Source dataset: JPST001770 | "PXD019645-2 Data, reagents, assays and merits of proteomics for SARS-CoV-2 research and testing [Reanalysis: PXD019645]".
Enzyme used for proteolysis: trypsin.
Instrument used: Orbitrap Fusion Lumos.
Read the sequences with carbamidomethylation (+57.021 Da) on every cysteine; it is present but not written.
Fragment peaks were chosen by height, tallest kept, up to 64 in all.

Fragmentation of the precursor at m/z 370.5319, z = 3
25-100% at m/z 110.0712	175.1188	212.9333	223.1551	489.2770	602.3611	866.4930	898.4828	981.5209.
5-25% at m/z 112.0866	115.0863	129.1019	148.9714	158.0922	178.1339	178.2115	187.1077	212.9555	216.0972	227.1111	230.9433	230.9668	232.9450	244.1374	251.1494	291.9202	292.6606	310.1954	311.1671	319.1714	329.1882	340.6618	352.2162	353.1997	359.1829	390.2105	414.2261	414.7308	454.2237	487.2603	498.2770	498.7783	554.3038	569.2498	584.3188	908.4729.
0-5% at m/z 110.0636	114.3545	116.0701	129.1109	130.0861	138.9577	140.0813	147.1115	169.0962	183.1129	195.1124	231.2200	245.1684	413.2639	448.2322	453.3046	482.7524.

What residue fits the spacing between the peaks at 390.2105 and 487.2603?
A difference of 97.0498 is observed; it matches proline (P), residue mass 97.0528.

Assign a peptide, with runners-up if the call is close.
NPASRPPASGR (very strong, 99%)

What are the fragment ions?
112.0866 -> imm(R-17); 158.0922 -> y1-17; 175.1188 -> y1; 216.0972 -> internal-ASG; 244.1374 -> y5(2+); 292.6606 -> y6(2+); 319.1714 -> y3; 390.2105 -> y4; 414.2261 -> y8(2+); 487.2603 -> y5; 498.2770 -> y10(2+); 498.7783 -> y10(2+) M+1; 584.3188 -> y6; 898.4828 -> y9

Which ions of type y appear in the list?
y1, y3, y4, y5, y6, y8, y9 and y10.

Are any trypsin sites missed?
Missed sites: 0.